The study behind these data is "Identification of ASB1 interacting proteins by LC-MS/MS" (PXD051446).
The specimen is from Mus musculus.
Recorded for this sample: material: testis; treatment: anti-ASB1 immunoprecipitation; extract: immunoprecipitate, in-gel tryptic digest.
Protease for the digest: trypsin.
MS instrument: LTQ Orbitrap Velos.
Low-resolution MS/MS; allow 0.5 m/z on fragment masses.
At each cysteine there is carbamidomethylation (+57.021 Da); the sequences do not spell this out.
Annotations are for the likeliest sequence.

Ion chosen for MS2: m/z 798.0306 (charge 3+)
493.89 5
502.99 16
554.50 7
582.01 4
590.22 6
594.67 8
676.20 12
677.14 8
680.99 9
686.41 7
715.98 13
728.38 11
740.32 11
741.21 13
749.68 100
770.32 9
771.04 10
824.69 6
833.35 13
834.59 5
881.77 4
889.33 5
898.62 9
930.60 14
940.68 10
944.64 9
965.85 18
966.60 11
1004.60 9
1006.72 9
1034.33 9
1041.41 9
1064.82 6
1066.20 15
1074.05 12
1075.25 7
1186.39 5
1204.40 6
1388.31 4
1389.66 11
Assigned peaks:
* 1004.60 = y9
* 502.99 = y9(2+)
* 965.85 = y20(2+)
* 715.98 = y22(3+) +SQ
* 728.38 = b7
* 1204.40 = b13
* 1388.31 = b15 +PS
* 1006.72 = b21(2+)
* 749.68 = b23(3+) +HP
* 889.33 = y8-H2O
* 1186.39 = b13-H2O
* 1066.20 = b22-H2O(2+)
* 833.35 = y17(2+) or y7-NH3
Candidates, best first:
1. SCSQAGHAGSSSSPSPGPPM(ox)KHPK [weak, 55%]
2. SCSQAGHAGSSSSPSP(ox)GPPMKHPK [very weak, 15%]
The peaks do not settle the modification site.